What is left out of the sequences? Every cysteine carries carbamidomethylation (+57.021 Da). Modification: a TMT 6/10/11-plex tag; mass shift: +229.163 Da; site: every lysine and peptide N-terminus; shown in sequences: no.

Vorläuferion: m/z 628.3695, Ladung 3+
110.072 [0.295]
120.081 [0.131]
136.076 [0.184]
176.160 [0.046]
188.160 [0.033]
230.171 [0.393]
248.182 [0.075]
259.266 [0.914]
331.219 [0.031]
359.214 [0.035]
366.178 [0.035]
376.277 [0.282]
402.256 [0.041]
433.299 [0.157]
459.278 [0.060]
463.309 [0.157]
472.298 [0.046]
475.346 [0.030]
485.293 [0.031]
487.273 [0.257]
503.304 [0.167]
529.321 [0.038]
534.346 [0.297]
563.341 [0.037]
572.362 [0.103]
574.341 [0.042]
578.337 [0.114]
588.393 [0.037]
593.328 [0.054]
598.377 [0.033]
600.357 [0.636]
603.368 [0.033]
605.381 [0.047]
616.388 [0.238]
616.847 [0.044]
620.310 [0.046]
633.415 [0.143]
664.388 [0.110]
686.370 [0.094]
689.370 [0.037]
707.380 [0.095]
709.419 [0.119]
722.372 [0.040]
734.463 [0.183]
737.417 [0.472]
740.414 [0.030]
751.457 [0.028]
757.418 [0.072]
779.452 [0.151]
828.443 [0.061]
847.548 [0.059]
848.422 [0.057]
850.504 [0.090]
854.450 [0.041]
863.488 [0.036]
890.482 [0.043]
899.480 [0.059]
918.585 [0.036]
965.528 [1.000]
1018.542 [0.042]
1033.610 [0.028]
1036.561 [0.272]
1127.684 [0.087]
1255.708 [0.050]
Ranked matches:
#1 EGALHLDALTVTGK | very high, 99%
Mods: only the fixed ones; Elemental formula: C78[13C]8H145N19[15N]2O25; Precursor mass error: -3.3 ppm; Share of listed intensity explained: 60%; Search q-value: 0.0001; Source protein: Dihydroxy-acid dehydratase (ilvD, P51785); Protein positions: 335-348; Organism: Bacillus subtilis
Peak assignments: immonium H 110.072, tag ion 230.171, a1 331.219, b1 359.214, internal-HLD 366.178, y1 376.277, y2 433.299, a3 459.278, b3 487.273, y3 534.346, a4 572.362, b4 600.357, y4-NH3 616.388, b10-H2O++ 616.847, y4 633.415, a5 709.419, y5 734.463, b5 737.417, y6 847.548, b6 850.504, y7 918.585, b7 965.528, y8 1033.610, b8 1036.561

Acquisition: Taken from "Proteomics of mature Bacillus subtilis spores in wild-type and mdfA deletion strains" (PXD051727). The sample originates from Bacillus subtilis PY79. Conditions of this sample: strain: PY79; material: mature spores; extract: high pH reversed-phase peptide fraction; fraction: 4. The protease here was trypsin. The mass spectrometer was Orbitrap Fusion.